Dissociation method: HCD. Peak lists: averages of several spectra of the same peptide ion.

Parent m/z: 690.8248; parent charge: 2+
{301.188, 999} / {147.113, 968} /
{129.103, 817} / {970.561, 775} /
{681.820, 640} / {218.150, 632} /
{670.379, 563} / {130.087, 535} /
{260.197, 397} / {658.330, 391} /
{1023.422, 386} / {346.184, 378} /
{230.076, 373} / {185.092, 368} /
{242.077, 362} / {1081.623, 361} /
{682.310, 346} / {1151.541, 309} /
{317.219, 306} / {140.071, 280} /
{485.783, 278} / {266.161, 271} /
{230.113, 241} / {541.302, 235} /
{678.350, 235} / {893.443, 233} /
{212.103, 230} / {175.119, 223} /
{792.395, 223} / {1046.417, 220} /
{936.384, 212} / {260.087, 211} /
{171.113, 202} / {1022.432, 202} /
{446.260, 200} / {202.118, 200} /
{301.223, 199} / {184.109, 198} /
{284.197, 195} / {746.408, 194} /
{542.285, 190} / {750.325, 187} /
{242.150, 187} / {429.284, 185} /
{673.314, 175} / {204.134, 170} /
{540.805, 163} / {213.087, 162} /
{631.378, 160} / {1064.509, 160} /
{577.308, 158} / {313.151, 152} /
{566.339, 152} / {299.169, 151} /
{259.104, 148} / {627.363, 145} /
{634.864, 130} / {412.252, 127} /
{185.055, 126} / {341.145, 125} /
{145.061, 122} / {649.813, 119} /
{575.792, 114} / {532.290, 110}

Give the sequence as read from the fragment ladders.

With m/z 690.8248 and charge 2+, the precursor has a neutral mass of 1379.635 Da.

The y series is read from the C-terminus and starts from water plus a proton (19.018):
y1 147.113: +128.095 = K
y2 218.150: +71.037 = A
y3 317.219: +99.069 = V
y4 446.260: +129.041 = E
y5 577.308: +131.048 = M
y6 678.350: +101.042 = T
y7 792.395: +114.045 = N
y8 893.443: +101.048 = T
y10 1064.509: +171.066 = a gap that may be G + N (this step gives no order)
y11 1151.541: +87.032 = S
Last y ion to whole peptide (MH+): 229.10 = a gap that may be Q + T (this step gives no order)

Result: <gap 229.10>S<gap 171.066>TNTMEVAK, incomplete where a mass is shown.

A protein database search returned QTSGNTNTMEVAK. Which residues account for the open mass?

- QT: calculated 229.106, observed 229.10
- GN: calculated 171.064, observed 171.066
Whole peptide: calculated 1379.635 Da, measured 1379.635.

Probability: 0.99
Fragment matches: 129.103 y1-H2O | 130.087 y1-NH3 | 147.113 y1 | 202.118 a2 | 212.103 b2-H2O | 213.087 b2-NH3 | 218.150 y2 | 230.113 b2 | 259.104 int SGN | 317.219 y3 | 446.260 y4 | 577.308 y5 | 678.350 y6 | 681.820 prec-H2O 2+ | 682.310 prec-NH3 2+ | 792.395 y7 | 893.443 y8 | 1046.417 b10-H2O | 1064.509 y10 | 1151.541 y11